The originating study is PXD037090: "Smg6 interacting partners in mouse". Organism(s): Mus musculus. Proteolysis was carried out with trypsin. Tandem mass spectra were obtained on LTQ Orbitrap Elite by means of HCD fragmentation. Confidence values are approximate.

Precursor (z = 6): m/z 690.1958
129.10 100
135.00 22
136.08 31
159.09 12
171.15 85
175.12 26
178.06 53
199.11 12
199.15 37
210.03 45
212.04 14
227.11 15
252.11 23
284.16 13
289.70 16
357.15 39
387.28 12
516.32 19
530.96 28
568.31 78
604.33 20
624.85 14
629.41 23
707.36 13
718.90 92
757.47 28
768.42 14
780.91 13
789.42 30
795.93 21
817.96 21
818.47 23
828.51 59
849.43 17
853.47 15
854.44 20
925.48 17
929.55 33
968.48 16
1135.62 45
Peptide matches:
1. HNKLLQQMLKPGSDPEEGDEALKYYANHTAQIEIVR - fairly confident
Modifications: none | Formula: C181H287N51O58S | Monoisotopic mass: 4135.0797 Da | Error: +12.4 ppm | Share of listed intensity explained: 34% | Bond coverage: 11 of 35 | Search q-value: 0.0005 | Protein's organism: Mus musculus
Annotation: y_7 828.51 | internal PGSD 357.15 | y_8 929.55 | imm. Y 136.08 | y_13++ 789.42 | b_14+++ 530.96 | y_6 757.47 | y_1 175.12 | y_5 629.41 | b_2 252.11 | b_14++ 795.93 | y_4 516.32 | y_22+++ 849.43 | y_14++ 853.47 | y_13-NH3++ 780.91 | y_3 387.28